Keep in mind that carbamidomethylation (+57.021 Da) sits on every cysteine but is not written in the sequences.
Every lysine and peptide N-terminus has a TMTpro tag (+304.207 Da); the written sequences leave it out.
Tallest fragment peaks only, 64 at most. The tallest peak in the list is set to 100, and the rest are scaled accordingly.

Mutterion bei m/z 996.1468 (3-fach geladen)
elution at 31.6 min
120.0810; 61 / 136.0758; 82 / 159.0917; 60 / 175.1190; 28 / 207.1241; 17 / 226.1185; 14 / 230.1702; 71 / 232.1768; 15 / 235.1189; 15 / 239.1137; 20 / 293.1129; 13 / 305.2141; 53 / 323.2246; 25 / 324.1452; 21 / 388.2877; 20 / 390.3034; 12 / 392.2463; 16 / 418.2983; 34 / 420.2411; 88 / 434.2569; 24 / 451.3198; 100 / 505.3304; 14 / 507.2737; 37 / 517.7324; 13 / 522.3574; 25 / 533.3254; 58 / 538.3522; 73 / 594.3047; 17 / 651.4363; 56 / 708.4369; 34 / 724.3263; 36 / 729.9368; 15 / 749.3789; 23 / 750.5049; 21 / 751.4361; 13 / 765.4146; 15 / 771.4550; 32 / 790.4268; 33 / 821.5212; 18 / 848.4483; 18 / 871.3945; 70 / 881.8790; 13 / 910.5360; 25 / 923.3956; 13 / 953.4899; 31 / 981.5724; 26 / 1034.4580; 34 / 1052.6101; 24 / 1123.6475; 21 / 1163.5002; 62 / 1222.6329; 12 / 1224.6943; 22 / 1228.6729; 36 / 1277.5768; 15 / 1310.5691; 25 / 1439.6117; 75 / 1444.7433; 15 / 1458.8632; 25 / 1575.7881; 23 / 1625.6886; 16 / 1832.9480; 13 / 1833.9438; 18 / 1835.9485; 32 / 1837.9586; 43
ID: SDGCFYEFEWHTAAACVLSK - confident
Modified residues: only the fixed ones
Monoisotopic mass: 2985.4286 Da
Explained intensity: 54%
Bond coverage: 18 of 19
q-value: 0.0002
Protein: Cation-independent mannose-6-phosphate receptor (Igf2r, Q07113)
Protein positions: 596-615
What each peak is:
120.0810; 61 [Imm-F] / 136.0758; 82 [Imm-Y] / 159.0917; 60 [Imm-W] / 175.1190; 28 [?] / 207.1241; 17 [?] / 226.1185; 14 [?] / 230.1702; 71 [?] / 232.1768; 15 [?] / 235.1189; 15 [?] / 239.1137; 20 [int(HT)] / 293.1129; 13 [int(YE)] / 305.2141; 53 [intact tag] / 323.2246; 25 [?] / 324.1452; 21 [int(WH)] / 388.2877; 20 [?] / 390.3034; 12 [?] / 392.2463; 16 [b1] / 418.2983; 34 [?] / 420.2411; 88 [?] / 434.2569; 24 [?] / 451.3198; 100 [y1] / 505.3304; 14 [?] / 507.2737; 37 [b2] / 517.7324; 13 [?] / 522.3574; 25 [?] / 533.3254; 58 [?] / 538.3522; 73 [y2] / 594.3047; 17 [?] / 651.4363; 56 [y3] / 708.4369; 34 [?] / 724.3263; 36 [b4] / 729.9368; 15 [?] / 749.3789; 23 [?] / 750.5049; 21 [y4] / 751.4361; 13 [?] / 765.4146; 15 [y11-H2O++] / 771.4550; 32 [?] / 790.4268; 33 [?] / 821.5212; 18 [?] / 848.4483; 18 [?] / 871.3945; 70 [b5] / 881.8790; 13 [b11++] / 910.5360; 25 [y5] / 923.3956; 13 [b12-H2O++] / 953.4899; 31 [?] / 981.5724; 26 [y6] / 1034.4580; 34 [b6] / 1052.6101; 24 [y7] / 1123.6475; 21 [y8] / 1163.5002; 62 [b7] / 1222.6329; 12 [?] / 1224.6943; 22 [y9] / 1228.6729; 36 [?] / 1277.5768; 15 [?] / 1310.5691; 25 [b8] / 1439.6117; 75 [b9] / 1444.7433; 15 [?] / 1458.8632; 25 [?] / 1575.7881; 23 [?] / 1625.6886; 16 [b10] / 1832.9480; 13 [?] / 1833.9438; 18 [?] / 1835.9485; 32 [?] / 1837.9586; 43 [?]

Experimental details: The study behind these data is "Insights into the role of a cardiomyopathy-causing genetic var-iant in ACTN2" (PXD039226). Material from Mus musculus was analysed. Sample conditions: strain: C57BL/6J; material: embryonic heart ventricle; time: embryonic day 15.5; multiplexed genotypes: wild type and homozygous Actn2 p.Met228Thr (6 each). enzyme=trypsin. Instrument | Q Exactive HF.